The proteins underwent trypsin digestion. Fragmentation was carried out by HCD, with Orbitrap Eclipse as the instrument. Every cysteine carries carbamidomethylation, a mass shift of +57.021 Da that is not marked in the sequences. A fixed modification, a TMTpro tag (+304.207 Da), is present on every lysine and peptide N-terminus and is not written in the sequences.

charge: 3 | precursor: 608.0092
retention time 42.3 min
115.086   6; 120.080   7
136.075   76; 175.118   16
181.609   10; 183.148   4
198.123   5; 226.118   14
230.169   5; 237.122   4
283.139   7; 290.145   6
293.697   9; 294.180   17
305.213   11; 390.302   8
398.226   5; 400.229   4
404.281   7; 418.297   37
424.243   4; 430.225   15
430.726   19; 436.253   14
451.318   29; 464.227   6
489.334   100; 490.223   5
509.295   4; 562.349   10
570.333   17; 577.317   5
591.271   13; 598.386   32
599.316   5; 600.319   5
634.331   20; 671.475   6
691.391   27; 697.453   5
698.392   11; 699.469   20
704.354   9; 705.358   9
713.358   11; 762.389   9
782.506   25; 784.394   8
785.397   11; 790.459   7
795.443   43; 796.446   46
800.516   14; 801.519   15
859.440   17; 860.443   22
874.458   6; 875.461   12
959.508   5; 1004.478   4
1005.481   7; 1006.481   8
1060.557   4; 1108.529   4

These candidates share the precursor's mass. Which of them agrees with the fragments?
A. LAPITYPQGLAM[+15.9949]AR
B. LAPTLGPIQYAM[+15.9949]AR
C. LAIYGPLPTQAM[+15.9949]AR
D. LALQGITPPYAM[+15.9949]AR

LAPITYPQGLAM[+15.9949]AR, candidate A. Counting the matched b and y ions gives 10 for A, 5 for B, 4 for C and 4 for D.

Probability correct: 0.99
Interpreted peaks:
- 136.08: Y immonium
- 175.12: y1
- 198.12: int(PQ-CO)
- 226.12: int(PQ)
- 283.14: int(PQG)
- 305.21: cleaved tag
- 390.30: a1
- 398.23: y8-CH4SO²⁺
- 400.23: y4-CH4SO
- 418.30: b1
- 430.23: y8²⁺
- 464.23: y4
- 489.33: b2
- 570.33: y6-CH4SO
- 634.33: y6
- 671.48: a4
- 698.39: y7-CH4SO
- 699.47: b4
- 762.39: y7
- 782.51: b5-H2O
- 795.44: y8-CH4SO
- 800.52: b5
- 859.44: y8
- 1005.48: y9-NH3
- 1006.48: y9-NH3 iso1